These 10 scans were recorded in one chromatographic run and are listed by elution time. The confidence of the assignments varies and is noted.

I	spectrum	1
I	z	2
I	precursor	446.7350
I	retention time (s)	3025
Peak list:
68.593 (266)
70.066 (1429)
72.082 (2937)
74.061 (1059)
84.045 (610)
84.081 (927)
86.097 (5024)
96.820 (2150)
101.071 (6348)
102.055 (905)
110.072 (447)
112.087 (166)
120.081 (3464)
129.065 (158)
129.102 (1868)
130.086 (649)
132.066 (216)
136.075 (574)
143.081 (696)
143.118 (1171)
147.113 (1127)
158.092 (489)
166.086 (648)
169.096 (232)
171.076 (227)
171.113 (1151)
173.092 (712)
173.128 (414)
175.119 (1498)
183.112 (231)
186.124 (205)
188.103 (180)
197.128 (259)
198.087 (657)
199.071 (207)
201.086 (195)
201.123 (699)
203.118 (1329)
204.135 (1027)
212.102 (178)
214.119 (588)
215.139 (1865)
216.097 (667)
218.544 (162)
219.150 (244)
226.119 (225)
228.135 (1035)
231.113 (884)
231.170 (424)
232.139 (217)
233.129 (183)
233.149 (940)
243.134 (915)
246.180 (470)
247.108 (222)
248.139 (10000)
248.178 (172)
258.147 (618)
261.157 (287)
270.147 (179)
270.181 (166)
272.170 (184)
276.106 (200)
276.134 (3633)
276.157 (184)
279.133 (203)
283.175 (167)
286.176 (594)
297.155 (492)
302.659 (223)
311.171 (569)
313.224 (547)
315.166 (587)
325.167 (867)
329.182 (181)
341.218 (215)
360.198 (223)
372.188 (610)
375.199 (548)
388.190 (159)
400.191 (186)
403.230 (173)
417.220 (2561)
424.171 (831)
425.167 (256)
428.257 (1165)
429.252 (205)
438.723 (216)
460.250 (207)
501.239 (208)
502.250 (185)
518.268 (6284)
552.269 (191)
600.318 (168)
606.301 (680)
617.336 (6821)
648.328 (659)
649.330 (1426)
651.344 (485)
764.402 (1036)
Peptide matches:
* [Carbamidomethyl]-AFVTGGQR	85%
Modifications: carbamidomethylation on the N-terminus | Precursor error: -0.9 ppm
Explained peaks:
175.12	y1
360.20	y3
417.22	y4
518.27	y5
617.34	y6
764.40	y7
129.07	b1
276.13	b2
375.20	b3
158.09	y1-NH3
400.19	y4-NH3
501.24	y5-NH3
101.07	a1
248.14	a2
173.13	internal VT-CO
183.11	internal VT-H2O
198.09	internal TGG-H2O
201.12	internal VT
216.10	internal TGG
315.17	internal VTGG
72.08	imm(V)
74.06	imm(T)
84.05	imm(Q-NH3)
112.09	imm(R-NH3)
120.08	imm(F)

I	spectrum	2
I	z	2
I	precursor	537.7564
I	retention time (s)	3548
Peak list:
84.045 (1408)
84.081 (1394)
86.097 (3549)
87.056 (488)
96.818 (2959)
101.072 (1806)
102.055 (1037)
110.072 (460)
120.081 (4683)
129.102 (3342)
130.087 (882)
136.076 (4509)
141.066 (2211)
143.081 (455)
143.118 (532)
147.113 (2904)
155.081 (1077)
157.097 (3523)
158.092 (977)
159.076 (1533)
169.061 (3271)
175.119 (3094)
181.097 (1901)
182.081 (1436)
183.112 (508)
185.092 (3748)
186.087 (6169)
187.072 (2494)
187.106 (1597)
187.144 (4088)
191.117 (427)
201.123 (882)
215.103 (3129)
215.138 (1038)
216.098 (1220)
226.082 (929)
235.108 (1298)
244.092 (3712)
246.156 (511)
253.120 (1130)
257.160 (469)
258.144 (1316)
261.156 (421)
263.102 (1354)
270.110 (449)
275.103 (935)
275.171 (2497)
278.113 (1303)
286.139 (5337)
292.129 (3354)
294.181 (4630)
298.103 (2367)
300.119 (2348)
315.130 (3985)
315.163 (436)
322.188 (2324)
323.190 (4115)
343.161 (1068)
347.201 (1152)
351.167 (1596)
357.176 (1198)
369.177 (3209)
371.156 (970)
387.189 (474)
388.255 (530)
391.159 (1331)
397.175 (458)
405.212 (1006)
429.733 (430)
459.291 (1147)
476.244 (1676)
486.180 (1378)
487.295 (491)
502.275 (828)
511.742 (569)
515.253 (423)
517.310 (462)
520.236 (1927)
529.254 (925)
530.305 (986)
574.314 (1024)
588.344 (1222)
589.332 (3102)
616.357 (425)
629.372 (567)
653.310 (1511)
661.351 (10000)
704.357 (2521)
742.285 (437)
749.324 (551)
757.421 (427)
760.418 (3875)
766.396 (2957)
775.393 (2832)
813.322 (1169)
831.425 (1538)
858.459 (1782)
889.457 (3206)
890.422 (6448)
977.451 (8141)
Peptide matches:
* PSDADLEATR	99%
Modifications: none | Precursor error: -0.6 ppm
Explained peaks:
175.12	y1
347.20	y3
476.24	y4
589.33	y5
704.36	y6
775.39	y7
890.42	y8
977.45	y9
185.09	b2
300.12	b3
371.16	b4
486.18	b5
158.09	y1-NH3
157.10	a2
343.16	a4
84.05	imm(E-H2O)
86.10	imm(L/I)
102.06	imm(E)

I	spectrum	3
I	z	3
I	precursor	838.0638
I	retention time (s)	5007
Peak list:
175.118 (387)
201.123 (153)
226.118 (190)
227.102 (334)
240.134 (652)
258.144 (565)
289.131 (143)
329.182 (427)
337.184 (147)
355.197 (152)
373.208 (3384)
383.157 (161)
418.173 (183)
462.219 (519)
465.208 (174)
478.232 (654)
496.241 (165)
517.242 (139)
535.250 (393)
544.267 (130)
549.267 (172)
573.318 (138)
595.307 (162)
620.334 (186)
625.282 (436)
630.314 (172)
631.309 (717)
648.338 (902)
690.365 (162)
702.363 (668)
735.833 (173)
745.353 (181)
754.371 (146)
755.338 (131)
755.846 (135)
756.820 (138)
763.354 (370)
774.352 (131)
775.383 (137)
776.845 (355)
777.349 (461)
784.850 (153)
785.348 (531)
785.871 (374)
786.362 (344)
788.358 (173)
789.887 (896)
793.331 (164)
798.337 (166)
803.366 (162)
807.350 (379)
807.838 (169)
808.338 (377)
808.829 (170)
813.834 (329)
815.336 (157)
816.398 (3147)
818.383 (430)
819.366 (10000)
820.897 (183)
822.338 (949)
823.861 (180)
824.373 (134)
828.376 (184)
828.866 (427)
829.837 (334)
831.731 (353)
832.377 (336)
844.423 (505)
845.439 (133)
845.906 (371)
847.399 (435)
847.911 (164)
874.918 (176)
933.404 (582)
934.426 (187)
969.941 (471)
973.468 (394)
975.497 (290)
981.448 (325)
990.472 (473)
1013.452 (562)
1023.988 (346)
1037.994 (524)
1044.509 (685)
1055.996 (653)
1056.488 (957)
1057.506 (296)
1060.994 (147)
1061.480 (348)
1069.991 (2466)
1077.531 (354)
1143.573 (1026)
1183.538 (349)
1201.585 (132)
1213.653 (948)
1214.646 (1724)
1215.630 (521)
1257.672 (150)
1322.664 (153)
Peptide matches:
* RVQTAM[Oxidation]DDGATRQEAYESIPEK with an M+1 precursor	90%
Modifications: oxidation on M6
Explained peaks:
373.21	y3
573.32	y5
702.36	y6
789.89	y14²⁺
847.40	y15²⁺
818.38	b7
933.40	b8
1061.48	b10
788.36	b14²⁺
969.94	b17²⁺
1013.45	b18²⁺
1069.99	b19²⁺
258.14	y2-H2O
355.20	y3-H2O
1060.99	b19-H2O²⁺
816.40	precursor-CH4SO³⁺
831.73	precursor-H2O³⁺
329.18	internal VQT

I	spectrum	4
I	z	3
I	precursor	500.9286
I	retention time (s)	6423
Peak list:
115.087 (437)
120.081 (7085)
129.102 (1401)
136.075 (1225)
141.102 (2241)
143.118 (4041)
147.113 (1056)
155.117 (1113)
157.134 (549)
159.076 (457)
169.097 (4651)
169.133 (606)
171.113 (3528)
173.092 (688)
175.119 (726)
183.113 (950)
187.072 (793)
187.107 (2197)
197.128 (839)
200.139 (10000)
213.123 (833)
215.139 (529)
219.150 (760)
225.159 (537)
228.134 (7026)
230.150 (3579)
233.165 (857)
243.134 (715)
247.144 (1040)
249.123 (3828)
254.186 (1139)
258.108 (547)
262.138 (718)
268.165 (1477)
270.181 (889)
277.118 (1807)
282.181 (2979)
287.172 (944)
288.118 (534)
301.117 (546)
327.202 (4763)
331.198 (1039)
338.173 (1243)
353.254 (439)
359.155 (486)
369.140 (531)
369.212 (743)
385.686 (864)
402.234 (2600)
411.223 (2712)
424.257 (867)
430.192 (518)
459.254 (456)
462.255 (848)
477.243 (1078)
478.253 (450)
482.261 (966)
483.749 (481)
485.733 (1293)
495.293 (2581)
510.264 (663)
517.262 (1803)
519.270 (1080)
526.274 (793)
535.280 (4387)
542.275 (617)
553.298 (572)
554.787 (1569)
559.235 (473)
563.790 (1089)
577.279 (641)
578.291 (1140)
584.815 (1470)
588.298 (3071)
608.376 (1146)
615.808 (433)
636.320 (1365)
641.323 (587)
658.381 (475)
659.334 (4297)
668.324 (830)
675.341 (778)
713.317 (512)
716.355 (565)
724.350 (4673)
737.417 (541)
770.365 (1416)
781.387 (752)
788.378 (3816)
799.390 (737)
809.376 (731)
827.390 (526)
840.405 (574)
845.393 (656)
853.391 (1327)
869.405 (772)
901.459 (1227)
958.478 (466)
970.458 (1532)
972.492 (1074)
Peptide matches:
* AVVFITGVDEHGQK with an M+1 precursor	70%
Explained peaks:
147.11	y1
713.32	y6
869.41	y8
970.46	y9
485.73	y9²⁺
542.28	y10²⁺
615.81	y11²⁺
171.11	b2
270.18	b3
129.10	y1-H2O
143.12	a2
120.08	imm(F)

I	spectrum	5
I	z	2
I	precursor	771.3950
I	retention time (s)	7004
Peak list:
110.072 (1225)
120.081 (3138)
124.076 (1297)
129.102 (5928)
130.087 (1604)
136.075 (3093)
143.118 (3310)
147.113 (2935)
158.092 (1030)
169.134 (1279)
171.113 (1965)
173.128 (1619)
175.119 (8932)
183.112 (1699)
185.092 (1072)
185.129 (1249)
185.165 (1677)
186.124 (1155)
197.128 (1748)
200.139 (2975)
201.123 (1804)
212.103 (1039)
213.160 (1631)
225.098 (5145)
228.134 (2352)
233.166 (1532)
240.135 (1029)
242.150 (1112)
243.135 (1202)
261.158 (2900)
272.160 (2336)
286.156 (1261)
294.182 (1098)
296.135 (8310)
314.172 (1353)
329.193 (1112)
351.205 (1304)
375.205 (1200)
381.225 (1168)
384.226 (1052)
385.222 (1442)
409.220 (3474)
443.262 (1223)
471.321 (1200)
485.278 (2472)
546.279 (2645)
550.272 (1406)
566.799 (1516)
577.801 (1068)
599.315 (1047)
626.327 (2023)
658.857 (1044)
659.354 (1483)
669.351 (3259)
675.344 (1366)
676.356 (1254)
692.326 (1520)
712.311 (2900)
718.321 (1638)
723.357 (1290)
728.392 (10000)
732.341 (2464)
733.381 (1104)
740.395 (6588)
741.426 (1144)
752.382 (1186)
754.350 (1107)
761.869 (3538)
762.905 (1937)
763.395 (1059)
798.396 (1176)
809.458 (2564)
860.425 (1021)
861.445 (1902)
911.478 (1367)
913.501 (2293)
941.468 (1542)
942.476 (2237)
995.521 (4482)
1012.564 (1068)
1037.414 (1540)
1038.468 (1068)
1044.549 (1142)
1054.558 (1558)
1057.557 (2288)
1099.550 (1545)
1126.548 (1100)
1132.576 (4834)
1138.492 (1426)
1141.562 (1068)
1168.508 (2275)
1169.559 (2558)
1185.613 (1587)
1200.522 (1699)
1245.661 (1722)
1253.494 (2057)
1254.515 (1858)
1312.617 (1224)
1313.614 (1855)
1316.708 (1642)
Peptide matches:
* SHAIHGEPITFGFK with an M+1 precursor	90%
Modifications: none
Explained peaks:
147.11	y1
294.18	y2
351.21	y3
599.32	y5
809.46	y7
995.52	y9
1132.58	y10
566.80	y10²⁺
1245.66	y11
1316.71	y12
658.86	y12²⁺
225.10	b2
296.14	b3
409.22	b4
546.28	b5
732.34	b7
942.48	b9
129.10	y1-H2O
130.09	y1-NH3
381.23	a4
110.07	imm(H)
120.08	imm(F)
659.35	y12²⁺ M+1

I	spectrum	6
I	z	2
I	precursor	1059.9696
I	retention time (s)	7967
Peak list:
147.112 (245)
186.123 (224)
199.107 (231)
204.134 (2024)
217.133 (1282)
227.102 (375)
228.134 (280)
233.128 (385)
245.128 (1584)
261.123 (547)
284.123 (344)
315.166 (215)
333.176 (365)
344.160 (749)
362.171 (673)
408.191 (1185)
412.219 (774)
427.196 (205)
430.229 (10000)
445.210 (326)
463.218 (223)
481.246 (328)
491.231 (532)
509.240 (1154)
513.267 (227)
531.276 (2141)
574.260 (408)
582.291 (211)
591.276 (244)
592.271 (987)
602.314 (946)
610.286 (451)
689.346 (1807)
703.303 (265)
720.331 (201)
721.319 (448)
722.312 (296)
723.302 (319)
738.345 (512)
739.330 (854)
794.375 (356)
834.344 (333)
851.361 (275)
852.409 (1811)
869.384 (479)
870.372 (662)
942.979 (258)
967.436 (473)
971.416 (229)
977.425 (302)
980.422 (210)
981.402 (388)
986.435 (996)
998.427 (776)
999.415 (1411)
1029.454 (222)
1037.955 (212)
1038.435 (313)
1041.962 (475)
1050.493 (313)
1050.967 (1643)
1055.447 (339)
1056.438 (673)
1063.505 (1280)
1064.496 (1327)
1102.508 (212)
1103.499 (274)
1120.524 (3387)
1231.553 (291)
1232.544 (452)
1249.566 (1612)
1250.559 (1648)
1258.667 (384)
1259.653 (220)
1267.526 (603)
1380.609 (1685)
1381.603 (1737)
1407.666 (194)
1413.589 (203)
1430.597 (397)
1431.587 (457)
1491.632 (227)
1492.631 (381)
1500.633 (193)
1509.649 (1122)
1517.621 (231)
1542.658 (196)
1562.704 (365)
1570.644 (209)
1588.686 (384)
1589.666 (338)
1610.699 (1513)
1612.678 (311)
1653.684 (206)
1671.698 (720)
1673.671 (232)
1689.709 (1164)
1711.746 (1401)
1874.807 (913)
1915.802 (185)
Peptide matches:
* FPYTTQ[Deamidated]MEGPNYSATPEGK	70%
* FPYTTQMEGPN[Deamidated]YSATPEGK	25%
Explained peaks for the first candidate:
147.11	y1
204.13	y2
333.18	y3
430.23	y4
531.28	y5
602.31	y6
689.35	y7
852.41	y8
1063.51	y10
1120.52	y11
1249.57	y12
1380.61	y13
1509.65	y14
1610.70	y15
1711.75	y16
1874.81	y17
986.44	y18²⁺
245.13	b2
408.19	b3
509.24	b4
610.29	b5
739.33	b6
870.37	b7
999.42	b8
1056.44	b9
1267.53	b11
1430.60	b12
1517.62	b13
1689.71	b15
1915.80	b17
186.12	y2-H2O
315.17	y3-H2O
412.22	y4-H2O
513.27	y5-H2O
1102.51	y11-H2O
1103.50	y11-NH3
1231.55	y12-H2O
1232.54	y12-NH3
1491.63	y14-H2O
1492.63	y14-NH3
977.43	y18-H2O²⁺
491.23	b4-H2O
592.27	b5-H2O
721.32	b6-H2O
981.40	b8-H2O
1570.64	b14-H2O
1671.70	b15-H2O
217.13	a2
481.25	a4
582.29	a5
971.42	a8
1050.97	precursor-H2O²⁺
199.11	internal TP
227.10	internal PE
233.13	internal PY-CO
261.12	internal PY
284.12	internal EGP
344.16	internal PYT-H2O
362.17	internal PYT
463.22	internal PYTT
723.30	internal PYTTQ[Deamidated]M
1250.56	y12 M+1
1381.60	y13 M+1

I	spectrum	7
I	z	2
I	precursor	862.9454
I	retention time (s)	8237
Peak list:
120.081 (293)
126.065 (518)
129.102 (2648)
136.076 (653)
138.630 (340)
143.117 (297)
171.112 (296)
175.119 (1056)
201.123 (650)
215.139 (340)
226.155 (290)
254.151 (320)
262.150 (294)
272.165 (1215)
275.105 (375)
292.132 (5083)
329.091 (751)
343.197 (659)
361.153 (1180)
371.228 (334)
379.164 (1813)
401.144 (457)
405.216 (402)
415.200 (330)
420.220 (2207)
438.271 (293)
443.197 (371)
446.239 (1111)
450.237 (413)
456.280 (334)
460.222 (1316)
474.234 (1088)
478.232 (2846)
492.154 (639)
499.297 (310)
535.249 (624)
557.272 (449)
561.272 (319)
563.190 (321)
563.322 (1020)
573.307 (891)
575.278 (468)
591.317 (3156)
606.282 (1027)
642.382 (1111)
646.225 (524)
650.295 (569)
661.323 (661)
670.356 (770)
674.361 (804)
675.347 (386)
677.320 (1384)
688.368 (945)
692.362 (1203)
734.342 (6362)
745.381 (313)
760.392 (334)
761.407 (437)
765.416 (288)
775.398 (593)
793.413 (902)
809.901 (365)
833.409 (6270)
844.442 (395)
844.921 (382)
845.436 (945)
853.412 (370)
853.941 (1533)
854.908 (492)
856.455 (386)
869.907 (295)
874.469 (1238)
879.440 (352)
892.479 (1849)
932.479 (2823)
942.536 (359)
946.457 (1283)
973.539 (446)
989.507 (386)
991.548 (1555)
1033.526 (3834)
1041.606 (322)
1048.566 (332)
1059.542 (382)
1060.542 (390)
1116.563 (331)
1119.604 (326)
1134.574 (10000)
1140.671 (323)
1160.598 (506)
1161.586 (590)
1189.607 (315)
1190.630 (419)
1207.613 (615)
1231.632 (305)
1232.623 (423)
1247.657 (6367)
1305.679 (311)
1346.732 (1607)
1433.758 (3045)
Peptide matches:
* M[Dioxidation]KSVITTVVGAADSASR	90%
Modifications: dioxidation on M1 | Precursor error: -0.7 ppm
Explained peaks:
175.12	y1
262.15	y2
420.22	y4
535.25	y5
606.28	y6
677.32	y7
734.34	y8
833.41	y9
932.48	y10
1033.53	y11
1134.57	y12
1247.66	y13
1346.73	y14
1433.76	y15
292.13	b2
379.16	b3
478.23	b4
591.32	b5
692.36	b6
793.41	b7
892.48	b8
991.55	b9
1048.57	b10
1119.60	b11
1305.68	b13
1116.56	y12-H2O
275.11	b2-NH3
361.15	b3-H2O
460.22	b4-H2O
573.31	b5-H2O
775.40	b7-H2O
874.47	b8-H2O
973.54	b9-H2O
450.24	a4
563.32	a5
765.42	a7
853.94	precursor-H2O²⁺
201.12	internal TV
215.14	internal IT

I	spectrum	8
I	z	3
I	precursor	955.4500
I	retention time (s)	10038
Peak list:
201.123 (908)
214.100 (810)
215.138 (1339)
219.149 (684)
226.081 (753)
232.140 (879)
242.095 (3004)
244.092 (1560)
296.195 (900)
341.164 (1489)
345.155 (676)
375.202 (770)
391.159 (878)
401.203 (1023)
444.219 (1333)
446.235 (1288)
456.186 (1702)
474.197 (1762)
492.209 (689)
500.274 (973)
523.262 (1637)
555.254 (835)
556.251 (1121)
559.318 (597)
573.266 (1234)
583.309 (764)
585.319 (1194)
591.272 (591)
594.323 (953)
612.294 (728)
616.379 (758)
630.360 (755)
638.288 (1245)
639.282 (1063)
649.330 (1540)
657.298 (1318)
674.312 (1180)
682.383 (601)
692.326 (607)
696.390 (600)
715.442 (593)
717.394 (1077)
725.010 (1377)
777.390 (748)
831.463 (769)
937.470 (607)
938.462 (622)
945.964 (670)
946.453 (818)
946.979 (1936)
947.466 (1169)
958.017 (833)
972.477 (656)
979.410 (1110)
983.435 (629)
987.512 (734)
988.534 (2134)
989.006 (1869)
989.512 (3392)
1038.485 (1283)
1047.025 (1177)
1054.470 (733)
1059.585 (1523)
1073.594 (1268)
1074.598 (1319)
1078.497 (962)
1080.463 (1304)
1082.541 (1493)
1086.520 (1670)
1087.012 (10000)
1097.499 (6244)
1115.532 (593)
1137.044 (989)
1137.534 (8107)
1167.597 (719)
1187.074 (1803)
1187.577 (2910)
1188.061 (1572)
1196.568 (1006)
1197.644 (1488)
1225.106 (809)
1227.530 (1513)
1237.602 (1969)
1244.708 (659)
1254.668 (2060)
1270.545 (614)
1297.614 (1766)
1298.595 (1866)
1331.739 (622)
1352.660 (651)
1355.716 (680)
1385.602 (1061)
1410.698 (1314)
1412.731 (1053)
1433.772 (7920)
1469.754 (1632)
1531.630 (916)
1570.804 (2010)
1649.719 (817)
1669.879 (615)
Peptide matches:
* ENFTVTPPEIALN[Deamidated]EGDDRINDGQYR	70%
* ENFTVTPPEIALNEGDDRIN[Deamidated]DGQYR	5%
Explained peaks for the first candidate:
523.26	y4
638.29	y5
1038.49	y18²⁺
1087.01	y19²⁺
1137.53	y20²⁺
1187.07	y21²⁺
1237.60	y22²⁺
244.09	b2
391.16	b3
492.21	b4
591.27	b5
692.33	b6
1078.50	y19-NH3²⁺
226.08	b2-H2O
474.20	b4-H2O
573.27	b5-H2O
674.31	b6-H2O
1187.58	y21²⁺ M+1

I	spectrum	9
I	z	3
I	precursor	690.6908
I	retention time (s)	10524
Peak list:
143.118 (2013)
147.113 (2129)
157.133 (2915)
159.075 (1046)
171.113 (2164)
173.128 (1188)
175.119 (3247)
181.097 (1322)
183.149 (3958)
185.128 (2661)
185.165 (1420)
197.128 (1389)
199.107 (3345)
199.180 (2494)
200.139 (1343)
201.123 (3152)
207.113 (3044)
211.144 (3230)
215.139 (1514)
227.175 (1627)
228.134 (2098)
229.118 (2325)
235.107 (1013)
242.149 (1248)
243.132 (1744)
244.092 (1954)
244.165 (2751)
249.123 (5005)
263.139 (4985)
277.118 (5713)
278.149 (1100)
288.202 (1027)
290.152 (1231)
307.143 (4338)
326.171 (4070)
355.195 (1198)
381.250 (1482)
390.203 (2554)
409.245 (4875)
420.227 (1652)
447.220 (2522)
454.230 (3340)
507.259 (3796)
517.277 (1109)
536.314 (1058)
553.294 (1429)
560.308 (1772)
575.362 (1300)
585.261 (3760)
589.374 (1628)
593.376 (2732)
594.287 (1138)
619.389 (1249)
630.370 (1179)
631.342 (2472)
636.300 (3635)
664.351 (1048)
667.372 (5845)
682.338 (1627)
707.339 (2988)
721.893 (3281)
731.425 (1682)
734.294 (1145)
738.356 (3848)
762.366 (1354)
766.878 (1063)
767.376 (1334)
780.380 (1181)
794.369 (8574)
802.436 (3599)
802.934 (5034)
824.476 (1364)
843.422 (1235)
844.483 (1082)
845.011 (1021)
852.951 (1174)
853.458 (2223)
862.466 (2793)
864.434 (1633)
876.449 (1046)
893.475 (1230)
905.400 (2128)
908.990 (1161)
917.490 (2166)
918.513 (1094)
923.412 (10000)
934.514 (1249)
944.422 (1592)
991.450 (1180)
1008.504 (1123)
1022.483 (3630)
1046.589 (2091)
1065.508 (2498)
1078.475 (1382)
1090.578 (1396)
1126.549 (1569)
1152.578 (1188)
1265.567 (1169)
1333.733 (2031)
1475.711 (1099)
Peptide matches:
* LAPTPLPLDQVESAESLC[Carbamidomethyl]K with an M+2 precursor	99%
Modifications: carbamidomethylation on C18
Explained peaks:
147.11	y1
307.14	y2
420.23	y3
507.26	y4
636.30	y5
707.34	y6
794.37	y7
923.41	y8
1022.48	y9
1265.57	y11
1475.71	y13
738.36	y13²⁺
843.42	y15²⁺
185.13	b2
1046.59	b10
905.40	y8-H2O
575.36	b6-H2O
157.13	a2
326.17	internal PLD
409.25	internal PTPL
454.23	internal PLDQ
553.29	internal PLDQV
682.34	internal PLDQVE

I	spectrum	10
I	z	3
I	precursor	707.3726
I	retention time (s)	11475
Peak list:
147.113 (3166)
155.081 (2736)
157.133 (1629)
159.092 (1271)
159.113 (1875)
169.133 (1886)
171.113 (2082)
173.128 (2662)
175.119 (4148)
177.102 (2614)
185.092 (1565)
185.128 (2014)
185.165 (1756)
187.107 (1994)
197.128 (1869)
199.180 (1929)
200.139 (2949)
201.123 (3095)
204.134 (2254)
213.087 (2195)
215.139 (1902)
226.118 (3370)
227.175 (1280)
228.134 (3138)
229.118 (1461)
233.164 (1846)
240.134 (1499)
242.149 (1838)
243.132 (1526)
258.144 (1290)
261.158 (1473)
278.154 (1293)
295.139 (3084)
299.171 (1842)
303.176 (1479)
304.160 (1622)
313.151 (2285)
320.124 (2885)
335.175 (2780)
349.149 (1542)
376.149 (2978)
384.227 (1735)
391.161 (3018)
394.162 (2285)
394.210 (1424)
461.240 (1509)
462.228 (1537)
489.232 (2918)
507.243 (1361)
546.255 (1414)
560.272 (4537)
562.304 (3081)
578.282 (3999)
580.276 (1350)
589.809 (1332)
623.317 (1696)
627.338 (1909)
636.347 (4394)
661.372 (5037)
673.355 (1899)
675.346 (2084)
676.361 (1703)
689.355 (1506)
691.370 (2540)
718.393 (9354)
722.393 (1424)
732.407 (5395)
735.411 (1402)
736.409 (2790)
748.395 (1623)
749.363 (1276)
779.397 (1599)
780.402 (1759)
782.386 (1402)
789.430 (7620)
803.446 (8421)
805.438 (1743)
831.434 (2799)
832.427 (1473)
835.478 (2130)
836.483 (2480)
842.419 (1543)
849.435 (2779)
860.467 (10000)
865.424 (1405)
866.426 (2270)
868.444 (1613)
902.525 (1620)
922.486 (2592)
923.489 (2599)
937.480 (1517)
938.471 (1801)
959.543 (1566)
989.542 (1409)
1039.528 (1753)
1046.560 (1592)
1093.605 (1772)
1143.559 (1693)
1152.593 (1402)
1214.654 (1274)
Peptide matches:
* ETYLALGTPGASVAAGVNLMK[Carbamidomethyl]	55%
* ETYLALGTPGASVAAGVNLM[Carbamidomethyl]K	20%
Explained peaks for the first candidate:
204.13	y1
335.18	y2
562.30	y4
661.37	y5
718.39	y6
789.43	y7
860.47	y8
959.54	y9
1046.56	y10
636.35	y13²⁺
394.16	b3
507.24	b4
578.28	b5
691.37	b6
748.40	b7
849.44	b8
187.11	y1-NH3
627.34	y13-H2O²⁺
213.09	b2-H2O
376.15	b3-H2O
489.23	b4-H2O
560.27	b5-H2O
673.36	b6-H2O
831.43	b8-H2O
1143.56	b12-H2O
226.12	internal PGA
228.13	internal AGV
240.13	internal ASV-H2O
242.15	internal ALG
258.14	internal ASV
299.17	internal VAAG
313.15	internal GTPG
384.23	internal GVNL

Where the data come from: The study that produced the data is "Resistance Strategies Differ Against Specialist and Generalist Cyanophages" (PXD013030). Recorded for this sample: organism: Synechococcus; treatment: cyanophage infection. Proteins were digested with trypsin. Acquisition: HCD on Q Exactive.